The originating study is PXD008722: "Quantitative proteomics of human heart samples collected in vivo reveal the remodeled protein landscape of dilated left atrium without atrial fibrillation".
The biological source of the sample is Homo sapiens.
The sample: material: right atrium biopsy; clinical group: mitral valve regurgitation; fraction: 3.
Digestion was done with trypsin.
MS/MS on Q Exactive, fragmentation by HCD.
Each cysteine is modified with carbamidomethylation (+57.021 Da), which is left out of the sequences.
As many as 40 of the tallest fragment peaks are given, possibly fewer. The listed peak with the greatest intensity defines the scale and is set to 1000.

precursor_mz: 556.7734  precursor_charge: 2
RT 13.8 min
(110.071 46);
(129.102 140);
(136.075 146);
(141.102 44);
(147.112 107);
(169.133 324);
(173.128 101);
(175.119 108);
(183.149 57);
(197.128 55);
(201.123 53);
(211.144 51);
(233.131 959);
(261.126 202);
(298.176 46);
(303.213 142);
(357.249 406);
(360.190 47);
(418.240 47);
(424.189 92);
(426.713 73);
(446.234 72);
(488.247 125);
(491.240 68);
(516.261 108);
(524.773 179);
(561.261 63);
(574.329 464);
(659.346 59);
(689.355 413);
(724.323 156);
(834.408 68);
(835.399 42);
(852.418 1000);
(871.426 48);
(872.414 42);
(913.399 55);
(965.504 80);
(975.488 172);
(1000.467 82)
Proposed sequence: M[+15.9949]IYDGVDRK
ID confidence: secure
PTMs: oxidation on M1
Elemental formula: C47H77N13O16S
Precursor mass error: -0.9 ppm
Intensity explained: 65%
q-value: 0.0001
Observed mass: 1111.532 Da
Ion assignments: y1-H2O+ (129.102), imm Y (136.075), y1+ (147.112), b2-CH4SO+ (197.128), a2+ (233.131), b2+ (261.126), y2+ (303.213), b3-CH4SO+ (360.190), y3+ (418.240), b3+ (424.189), y7++ (426.713), p-CH4SO++ (524.773), y5+ (574.329), y6+ (689.355), y7-H2O+ (834.408), y7-NH3+ (835.399), y7+ (852.418), y8+ (965.504)